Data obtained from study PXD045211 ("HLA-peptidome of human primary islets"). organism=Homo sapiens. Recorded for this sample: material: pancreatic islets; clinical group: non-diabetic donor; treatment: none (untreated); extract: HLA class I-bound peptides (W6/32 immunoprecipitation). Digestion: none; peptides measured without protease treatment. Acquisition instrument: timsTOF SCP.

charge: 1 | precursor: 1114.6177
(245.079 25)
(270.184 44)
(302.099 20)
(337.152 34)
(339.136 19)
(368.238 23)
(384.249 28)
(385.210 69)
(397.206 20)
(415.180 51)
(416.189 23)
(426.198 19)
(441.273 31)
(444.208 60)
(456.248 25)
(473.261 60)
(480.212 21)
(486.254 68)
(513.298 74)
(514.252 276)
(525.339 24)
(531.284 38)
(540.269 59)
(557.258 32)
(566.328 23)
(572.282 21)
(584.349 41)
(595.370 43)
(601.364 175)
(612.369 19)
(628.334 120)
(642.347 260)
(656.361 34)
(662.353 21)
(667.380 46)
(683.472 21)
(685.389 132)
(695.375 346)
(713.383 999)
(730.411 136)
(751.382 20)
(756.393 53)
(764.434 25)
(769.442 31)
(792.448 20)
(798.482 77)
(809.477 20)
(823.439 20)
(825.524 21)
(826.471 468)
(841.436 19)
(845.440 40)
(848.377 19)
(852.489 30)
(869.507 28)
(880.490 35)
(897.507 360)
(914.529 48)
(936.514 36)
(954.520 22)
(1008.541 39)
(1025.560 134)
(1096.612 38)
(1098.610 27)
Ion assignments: 601.364 -> y6, 730.411 -> y7 +E, 845.440 -> y8 +D, 270.184 -> b3 +GLV, 385.210 -> b4 +D, 514.252 -> b5 +E, 642.347 -> b6 +K, 713.383 -> b7 +A, 826.471 -> b8 +L, 897.507 -> b9 +A, 1025.560 -> b10 +Q, 456.248 -> y5-NH3, 584.349 -> y6-NH3, 695.375 -> b7-H2O, 880.490 -> b9-NH3, 1008.541 -> b10-NH3, 486.254 -> a5, 685.389 -> a7, 798.482 -> a8, 869.507 -> a9, 1096.612 -> precursor-H2O, 245.079 -> internal DE, 444.208 -> internal DEKA
Match: GLVDEKALAQA
Certainty: almost certain
Next best: none found
PTMs: none
Formula: C48H83N13O17
Calculated mass: 1113.6030 Da
Explained intensity: 74%
Cleavages seen: 8 of 10
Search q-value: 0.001
Stretches of unproven order: G1-V3